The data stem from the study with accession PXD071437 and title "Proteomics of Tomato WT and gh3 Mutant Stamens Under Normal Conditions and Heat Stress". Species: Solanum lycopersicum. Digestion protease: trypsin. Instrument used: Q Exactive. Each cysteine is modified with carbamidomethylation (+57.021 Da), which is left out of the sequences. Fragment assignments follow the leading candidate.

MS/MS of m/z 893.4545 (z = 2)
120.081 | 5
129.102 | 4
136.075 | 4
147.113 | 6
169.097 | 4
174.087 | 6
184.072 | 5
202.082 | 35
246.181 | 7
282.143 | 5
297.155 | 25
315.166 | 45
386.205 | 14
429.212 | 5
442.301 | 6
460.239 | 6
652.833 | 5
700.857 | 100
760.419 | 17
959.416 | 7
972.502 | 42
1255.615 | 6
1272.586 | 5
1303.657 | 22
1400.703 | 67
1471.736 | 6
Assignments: y14++ (700.86), y14 (1400.70), b3 (315.17), y10 (972.50), b2 (202.08), b3-H2O (297.16), y13 (1303.66), y8 (760.42), b4 (386.21), y2 (246.18), y4 (442.30), y15 (1471.74), y1 (147.11), a2 (174.09), internal PPS (282.14), internal PPSF (429.21), imm F (120.08), b2-H2O (184.07), y1-H2O (129.10), internal AP (169.10)
Candidate sequences:
* NSIAPPSFPDGSSSPVVK, probability 99%
Modifications: none; Formula: C79H124N20O27; Theoretical neutral mass: 1784.8945 Da; Intensity explained: 93%; Backbone bonds with an ion: 9 of 17; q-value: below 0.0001; Source protein: C3H1-type domain-containing protein (LOC101262841, A0A3Q7EUP2); Residues: 87-104; Organism: Solanum lycopersicum; Residues whose order the peaks leave open: N1-S2, P6-F8, P9-D10, G11-S14, P15-V16